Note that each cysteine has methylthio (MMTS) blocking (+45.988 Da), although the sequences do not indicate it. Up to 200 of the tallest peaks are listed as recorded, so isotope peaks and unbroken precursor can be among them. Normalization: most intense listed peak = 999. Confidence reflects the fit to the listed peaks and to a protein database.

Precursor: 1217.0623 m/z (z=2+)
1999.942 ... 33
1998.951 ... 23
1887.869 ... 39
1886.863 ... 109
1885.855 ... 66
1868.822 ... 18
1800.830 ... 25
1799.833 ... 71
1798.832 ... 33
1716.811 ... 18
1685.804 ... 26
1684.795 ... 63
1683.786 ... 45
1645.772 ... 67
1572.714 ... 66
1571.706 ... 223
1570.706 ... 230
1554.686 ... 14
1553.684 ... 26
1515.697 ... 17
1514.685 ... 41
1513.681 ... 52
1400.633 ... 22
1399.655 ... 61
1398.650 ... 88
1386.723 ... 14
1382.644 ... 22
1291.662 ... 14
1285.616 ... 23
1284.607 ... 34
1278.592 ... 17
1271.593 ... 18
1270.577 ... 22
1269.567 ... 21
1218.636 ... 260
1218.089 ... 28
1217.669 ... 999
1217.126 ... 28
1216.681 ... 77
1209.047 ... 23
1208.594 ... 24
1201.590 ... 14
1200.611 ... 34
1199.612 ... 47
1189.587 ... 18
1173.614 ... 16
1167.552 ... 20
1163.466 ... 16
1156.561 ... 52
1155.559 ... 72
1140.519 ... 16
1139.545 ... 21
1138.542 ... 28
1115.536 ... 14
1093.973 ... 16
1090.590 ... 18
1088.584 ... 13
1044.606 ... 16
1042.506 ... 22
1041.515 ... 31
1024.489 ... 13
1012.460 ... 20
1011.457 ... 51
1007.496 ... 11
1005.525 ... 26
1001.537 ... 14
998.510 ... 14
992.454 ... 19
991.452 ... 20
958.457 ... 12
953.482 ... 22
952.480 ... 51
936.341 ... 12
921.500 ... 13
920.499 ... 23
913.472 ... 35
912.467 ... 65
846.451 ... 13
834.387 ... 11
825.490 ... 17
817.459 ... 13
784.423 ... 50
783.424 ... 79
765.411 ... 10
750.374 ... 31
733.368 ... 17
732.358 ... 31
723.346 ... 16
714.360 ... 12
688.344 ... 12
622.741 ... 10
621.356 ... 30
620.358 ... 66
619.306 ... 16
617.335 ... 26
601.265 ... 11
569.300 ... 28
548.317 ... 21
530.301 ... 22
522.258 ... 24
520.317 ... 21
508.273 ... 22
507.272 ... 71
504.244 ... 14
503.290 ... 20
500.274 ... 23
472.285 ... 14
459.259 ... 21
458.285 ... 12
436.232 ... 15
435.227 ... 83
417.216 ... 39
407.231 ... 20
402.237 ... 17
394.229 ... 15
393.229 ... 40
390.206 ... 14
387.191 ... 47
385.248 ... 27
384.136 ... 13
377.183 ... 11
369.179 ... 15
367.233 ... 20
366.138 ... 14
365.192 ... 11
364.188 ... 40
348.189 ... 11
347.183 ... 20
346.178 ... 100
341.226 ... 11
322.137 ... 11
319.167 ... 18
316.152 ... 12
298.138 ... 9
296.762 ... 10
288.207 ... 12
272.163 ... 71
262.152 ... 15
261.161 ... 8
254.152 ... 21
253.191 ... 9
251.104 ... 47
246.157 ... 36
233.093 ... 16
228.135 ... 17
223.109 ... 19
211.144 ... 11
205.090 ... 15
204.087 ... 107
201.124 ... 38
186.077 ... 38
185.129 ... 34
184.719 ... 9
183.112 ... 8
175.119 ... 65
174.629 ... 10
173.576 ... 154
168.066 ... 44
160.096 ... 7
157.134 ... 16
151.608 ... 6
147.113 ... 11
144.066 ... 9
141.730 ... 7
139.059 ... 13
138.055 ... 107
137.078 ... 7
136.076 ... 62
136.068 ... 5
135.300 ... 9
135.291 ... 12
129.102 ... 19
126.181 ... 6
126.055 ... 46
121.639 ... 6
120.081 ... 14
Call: YSIALSDIGDNENEEYLNFAR
Match probability: 99%
Alternatives: none
Formula: C106H157N27O39; Calculated mass: 2432.1132 Da; Precursor error: -1.3 ppm; Intensity explained: 49%; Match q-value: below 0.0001; Residues whose order the peaks leave open: Y1-S2
Assignments: 175.12 y1 +R; 246.16 y2 +A; 393.23 y3 +F; 507.27 y4 +N; 620.36 y5 +L; 783.42 y6 +Y; 912.47 y7 +E; 1041.52 y8 +E; 1155.56 y9 +N; 1284.61 y10 +E; 1398.65 y11 +N; 1513.68 y12 +D; 1570.71 y13 +G; 1683.79 y14 +I; 1798.83 y15 +D; 1885.86 y16 +S; 1998.95 y17 +L; 251.10 b2 +YS; 364.19 b3 +I; 435.23 b4 +A; 548.32 b5 +L; 750.37 b7 +SD; 920.50 b9 +IG; 1278.59 b12 +DNE; 1024.49 y8-NH3; 1138.54 y9-NH3; 1553.68 y13-NH3; 1868.82 y16-NH3; 991.45 y17-NH3(2+); 233.09 b2-H2O; 346.18 b3-H2O; 417.22 b4-H2O; 530.30 b5-H2O; 617.34 b6-H2O; 732.36 b7-H2O; 223.11 a2; 407.23 a4; 520.32 a5; 157.13 int. IA-CO; 185.13 int. IA; 201.12 int. SI; 228.14 int. LN; 254.15 int. SIA-H2O; 272.16 int. SIA; 316.15 int. LSD; 385.25 int. SIAL; 387.19 int. ALSD; 120.08 F immonium; 136.08 Y immonium; 137.08 Y immonium+i; 347.18 b3-H2O+i; 365.19 b3+i; 394.23 y3+i; 436.23 b4+i; 508.27 y4+i; 621.36 y5+i; 733.37 b7-H2O+i; 784.42 y6+i; 913.47 y7+i; 921.50 b9+i; 1139.55 y9-NH3+i; 1156.56 y9+i; 1285.62 y10+i; 1399.66 y11+i; 1514.69 y12+i; 1515.70 y12+2i; 1554.69 y13-NH3+i; 1571.71 y13+i; 1572.71 y13+2i; 1684.80 y14+i; 1685.80 y14+2i; 1799.83 y15+i; 1800.83 y15+2i; 1886.86 y16+i; 1887.87 y16+2i; 1999.94 y17+i

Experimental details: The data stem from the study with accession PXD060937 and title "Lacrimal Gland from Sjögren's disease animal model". Species: Mus musculus. Sample details: material: lacrimal gland; strain: NOR/LtJ (NOD-derived); health: Sjögren's disease model (dry eye); time: 38 weeks of age; extract: urea lysate, S-Trap tryptic digest. Proteins were cut into peptides with trypsin. The mass spectrometer used was Orbitrap Fusion ETD, with HCD as the fragmentation method.